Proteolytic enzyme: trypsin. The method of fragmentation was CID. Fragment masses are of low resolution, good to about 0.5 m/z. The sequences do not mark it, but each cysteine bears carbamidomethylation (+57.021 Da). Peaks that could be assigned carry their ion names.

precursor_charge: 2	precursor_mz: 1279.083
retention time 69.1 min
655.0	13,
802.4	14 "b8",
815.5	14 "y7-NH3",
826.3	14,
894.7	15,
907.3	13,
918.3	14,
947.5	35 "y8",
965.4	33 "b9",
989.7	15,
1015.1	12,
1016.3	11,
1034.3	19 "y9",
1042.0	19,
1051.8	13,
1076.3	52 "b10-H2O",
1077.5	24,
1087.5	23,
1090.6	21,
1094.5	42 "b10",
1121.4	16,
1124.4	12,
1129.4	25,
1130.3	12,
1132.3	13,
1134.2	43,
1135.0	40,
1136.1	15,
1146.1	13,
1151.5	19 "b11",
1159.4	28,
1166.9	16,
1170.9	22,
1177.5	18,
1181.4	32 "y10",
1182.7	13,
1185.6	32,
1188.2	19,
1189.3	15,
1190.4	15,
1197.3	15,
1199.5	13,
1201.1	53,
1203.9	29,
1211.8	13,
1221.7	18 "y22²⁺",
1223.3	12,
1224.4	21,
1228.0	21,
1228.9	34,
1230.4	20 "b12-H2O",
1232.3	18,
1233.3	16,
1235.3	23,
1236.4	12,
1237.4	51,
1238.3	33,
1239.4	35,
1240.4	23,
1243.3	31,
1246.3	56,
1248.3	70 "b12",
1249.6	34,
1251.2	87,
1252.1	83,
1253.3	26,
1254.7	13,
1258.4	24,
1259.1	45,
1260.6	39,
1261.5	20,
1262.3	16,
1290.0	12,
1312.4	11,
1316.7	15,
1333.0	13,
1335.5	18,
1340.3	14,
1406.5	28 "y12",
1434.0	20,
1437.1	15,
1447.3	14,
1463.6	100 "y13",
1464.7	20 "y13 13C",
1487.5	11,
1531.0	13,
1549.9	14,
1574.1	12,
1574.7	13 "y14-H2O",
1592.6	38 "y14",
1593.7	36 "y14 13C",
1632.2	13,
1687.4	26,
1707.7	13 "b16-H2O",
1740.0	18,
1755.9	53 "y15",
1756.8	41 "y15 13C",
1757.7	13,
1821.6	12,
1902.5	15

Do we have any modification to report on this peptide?
Nope.

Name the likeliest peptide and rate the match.
DAISTENAYEGPQFSDLDESLQK
Estimated probability: 99%

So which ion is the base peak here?
The peak at m/z 1463.6 is y13: the last 13 residues (GPQFSDLDESLQK), charge 1+.

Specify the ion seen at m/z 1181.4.
The annotation at m/z 1181.4 is y10, which stands for the last 10 residues (FSDLDESLQK), charge 1+.

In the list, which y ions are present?
y8, y9, y10, y12, y13, y14, y15 and y22.

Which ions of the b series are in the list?
b8, b9, b10, b11 and b12.